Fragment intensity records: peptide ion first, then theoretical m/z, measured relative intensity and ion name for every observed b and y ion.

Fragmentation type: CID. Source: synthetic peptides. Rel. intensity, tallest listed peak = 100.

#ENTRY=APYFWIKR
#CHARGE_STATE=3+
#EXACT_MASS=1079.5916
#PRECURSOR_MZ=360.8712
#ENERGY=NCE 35
m/z  интенсивность  отнесение
169.097  10  b2
375.227  10  y5++
456.758  100  y6++
505.285  84  y7++
//

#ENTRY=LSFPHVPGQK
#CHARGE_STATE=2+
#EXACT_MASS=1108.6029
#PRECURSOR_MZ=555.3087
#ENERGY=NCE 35
m/z  интенсивность  отнесение
201.123  2  b2
332.193  3  y3
333.190  39  y6++
348.192  1  b3
381.716  66  y7++
429.246  76  y4
445.245  1  b4
455.251  61  y8++
482.256  2  b9++
498.767  20  y9++
528.314  15  y5
582.303  6  b5
665.373  12  y6
681.372  39  b6
762.426  100  y7
778.425  1  b7
835.446  1  b8
909.494  9  y8
963.505  8  b9
996.526  2  y9
//

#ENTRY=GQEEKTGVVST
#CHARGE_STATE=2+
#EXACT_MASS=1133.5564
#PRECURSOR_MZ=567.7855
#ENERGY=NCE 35
m/z  интенсивность  отнесение
186.087  7  b2
207.098  19  y2
306.166  11  y3
315.130  6  b3
405.234  2  y4
415.206  2  b8++
444.173  11  b4
462.256  2  y5
464.740  19  b9++
475.245  3  y9++
508.256  71  b10++
539.275  2  y10++
572.267  2  b5
673.315  4  b6
691.398  8  y7
730.337  4  b7
820.441  17  y8
829.405  52  b8
928.473  100  b9
949.484  33  y9
1015.505  4  b10
//

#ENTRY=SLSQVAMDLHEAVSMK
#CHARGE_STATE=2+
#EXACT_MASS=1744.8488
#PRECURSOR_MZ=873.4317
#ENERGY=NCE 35
m/z  интенсивность  отнесение
278.153  1  y2
288.155  2  b3
365.185  16  y3
416.214  2  b4
464.254  8  y4
515.282  6  b5
535.291  13  y5
541.769  2  b10++
580.776  2  y10++
586.320  5  b6
616.294  5  y11++
664.333  17  y6
665.828  13  y12++
717.360  4  b7
729.858  9  y13++
734.859  2  b14++
773.374  58  y14++
800.379  1  b15++
801.392  34  y7
829.916  1  y15++
832.387  5  b8
914.476  29  y8
945.471  3  b9
1029.503  47  y9
1082.530  8  b10
1160.544  57  y10
1211.573  7  b11
1231.581  100  y11
1282.610  6  b12
1330.649  21  y12
1381.678  18  b13
1468.710  2  b14
1545.740  1  y14
1599.750  1  b15
//

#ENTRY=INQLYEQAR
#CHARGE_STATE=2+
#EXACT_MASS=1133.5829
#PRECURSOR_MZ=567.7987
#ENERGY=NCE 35
m/z  интенсивность  отнесение
175.119  4  y1
228.134  14  b2
246.156  8  y2
333.664  1  y5++
356.193  32  b3
374.215  16  y3
454.235  20  y7++
469.277  31  b4
503.257  46  y4
511.257  22  y8++
632.340  15  b5
666.321  100  y5
761.383  6  b6
779.405  54  y6
889.441  6  b7
907.463  48  y7
960.479  6  b8
1021.506  4  y8
//